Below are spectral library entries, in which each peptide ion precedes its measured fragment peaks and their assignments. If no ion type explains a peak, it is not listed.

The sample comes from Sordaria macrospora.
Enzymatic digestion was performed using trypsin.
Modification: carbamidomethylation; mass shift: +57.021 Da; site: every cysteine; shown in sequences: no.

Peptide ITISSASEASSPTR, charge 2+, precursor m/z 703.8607
> 173.129 | 4% internal-IS-CO
> 175.119 | 4% y1
> 187.144 | 32% a2
> 197.128 | 21% b2-H2O
> 201.123 | 8% internal-IS
> 215.139 | 35% b2
> 284.160 | 5% internal-TIS-H2O
> 302.171 | 5% internal-TIS
> 310.212 | 20% b3-H2O
> 356.193 | 3% y3-NH3
> 373.219 | 12% y3
> 397.244 | 5% b4-H2O
> 415.253 | 5% b4
> 460.249 | 15% y4
> 547.285 | 17% y5
> 555.316 | 3% b6-H2O
> 618.321 | 28% y6
> 729.349 | 2% y7-H2O
> 747.365 | 20% y7
> 816.384 | 2% y8-H2O
> 834.396 | 58% y8
> 905.431 | 40% y9
> 992.461 | 51% y10
> 1061.489 | 9% y11-H2O
> 1079.498 | 100% y11
> 1174.567 | 4% y12-H2O
> 1192.581 | 33% y12
> 1293.626 | 9% y13
Estimated probability: 0.99

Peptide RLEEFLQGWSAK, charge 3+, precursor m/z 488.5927
> 101.070 | 5% immonium Q
> 120.081 | 27% immonium F
> 129.102 | 5% y1-H2O
> 130.087 | 3% y1-NH3
> 147.113 | 5% y1
> 159.091 | 5% immonium W
> 200.139 | 2% y2-H2O
> 201.123 | 2% y2-NH3
> 218.150 | 6% y2
> 242.150 | 2% internal-LQ
> 244.108 | 2% internal-GW
> 270.192 | 2% b2
> 305.181 | 11% y3
> 313.127 | 2% internal-GWS-H2O
> 331.139 | 2% internal-GWS
> 399.234 | 6% b3
> 491.260 | 5% y4
> 500.281 | 5% a4
> 528.277 | 52% b4
> 548.282 | 32% y5
> 647.350 | 23% a5
> 657.331 | 3% b5-H2O
> 659.315 | 26% y6-NH3
> 675.348 | 100% b5
> 760.436 | 14% a6
> 788.429 | 24% b6
Estimated probability: 0.99

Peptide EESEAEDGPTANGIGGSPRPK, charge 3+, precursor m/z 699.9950
> 189.087 | 7% internal-ES-CO
> 199.072 | 16% internal-ES-H2O
> 201.087 | 8% internal-EA
> 217.081 | 24% internal-ES
> 231.097 | 24% a2
> 241.081 | 17% b2-H2O
> 259.094 | 11% b2
> 288.118 | 17% internal-SEA
> 316.114 | 4% internal-AED
> 328.113 | 14% b3-H2O
> 457.157 | 14% b4-H2O
> 497.319 | 14% y4
> 641.370 | 12% y6
> 698.392 | 100% y7
> 768.385 | 8% y16-NH3(2+)
> 811.472 | 11% y8
> 812.416 | 13% y17(2+)
> 868.506 | 24% y9
> 982.546 | 43% y10
> 1053.571 | 12% y11
> 1251.677 | 19% y13
> 1291.678 | 15% y14-NH3
> 1308.700 | 36% y14
> 1406.693 | 6% y15-NH3
> 1534.758 | 9% y16-H2O
Estimated probability: 0.99

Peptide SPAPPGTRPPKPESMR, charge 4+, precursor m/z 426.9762
> 141.102 | 13% internal-PA-CO
> 157.097 | 11% a2
> 169.097 | 7% internal-PA
> 175.119 | 4% y1
> 185.092 | 8% b2
> 238.117 | 2% b3-H2O
> 256.129 | 2% b3
> 310.147 | 5% y5(2+)
> 393.190 | 4% y3
> 405.219 | 5% y15(4+)
> 405.469 | 2% y15(4+)+i
> 412.230 | 3% internal-PGTR
> 451.574 | 14% y12(3+)
> 522.231 | 2% y4
> 619.284 | 6% y5
> 764.413 | 3% b8
> 941.492 | 5% y8
> 1255.654 | 12% y11
> 1334.685 | 4% y12-H2O
> 1335.688 | 6% y12-NH3
> 1352.710 | 100% y12
> 1449.751 | 60% y13
Estimated probability: 0.99